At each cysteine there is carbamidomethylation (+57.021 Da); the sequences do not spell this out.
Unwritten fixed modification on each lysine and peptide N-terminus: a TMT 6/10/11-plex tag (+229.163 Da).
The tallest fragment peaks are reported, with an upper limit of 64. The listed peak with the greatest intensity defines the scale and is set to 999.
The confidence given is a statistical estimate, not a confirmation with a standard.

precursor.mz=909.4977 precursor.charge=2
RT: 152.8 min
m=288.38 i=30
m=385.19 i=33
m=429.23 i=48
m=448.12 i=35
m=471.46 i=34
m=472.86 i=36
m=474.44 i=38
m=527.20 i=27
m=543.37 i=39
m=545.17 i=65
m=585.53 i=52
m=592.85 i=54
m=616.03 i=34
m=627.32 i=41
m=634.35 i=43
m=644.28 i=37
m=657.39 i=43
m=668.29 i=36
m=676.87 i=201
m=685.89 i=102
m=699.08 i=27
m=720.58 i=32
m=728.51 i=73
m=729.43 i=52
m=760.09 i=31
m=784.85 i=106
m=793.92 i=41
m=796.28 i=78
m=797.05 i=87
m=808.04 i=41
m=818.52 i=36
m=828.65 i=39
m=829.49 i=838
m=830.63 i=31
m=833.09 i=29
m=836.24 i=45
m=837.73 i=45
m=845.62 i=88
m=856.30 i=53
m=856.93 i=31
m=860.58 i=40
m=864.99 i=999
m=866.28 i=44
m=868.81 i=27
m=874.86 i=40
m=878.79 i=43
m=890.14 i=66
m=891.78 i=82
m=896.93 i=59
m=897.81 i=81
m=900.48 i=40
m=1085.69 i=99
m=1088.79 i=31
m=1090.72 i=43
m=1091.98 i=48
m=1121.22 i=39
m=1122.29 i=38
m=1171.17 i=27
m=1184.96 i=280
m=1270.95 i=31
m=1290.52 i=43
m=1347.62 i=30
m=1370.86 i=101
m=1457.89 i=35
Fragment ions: y5 (448.12); y7 (634.35); y11 (1090.72); y14 (1347.62); b2 (471.46); b4 (657.39); b5 (728.51); b8 (1085.69); b9 (1184.96); b11 (1370.86); y9-H2O (828.65)
Putative IDs:
- LQGEAPFLVSVSEAAA, probability 90%
Mods: only the fixed ones | Calculated mass: 1816.9774 Da | Matched intensity: 16% | Bonds covered: 6 of 15 | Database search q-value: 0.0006 | Measured neutral mass: 1816.981 Da | Order taken from the database: L1-Q2, G3-E4, P6-L8, S10-V11, S12-A16

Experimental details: The origin of the sample is Paratrimastix pyriformis. Experimental condition: material: cells; tmt channels: differential centrifugation subcellular fractions (LOPIT). Proteins were digested with trypsin. Instrument: Orbitrap Fusion (fragmentation by CID). Fragment m/z values are accurate only to about 0.5.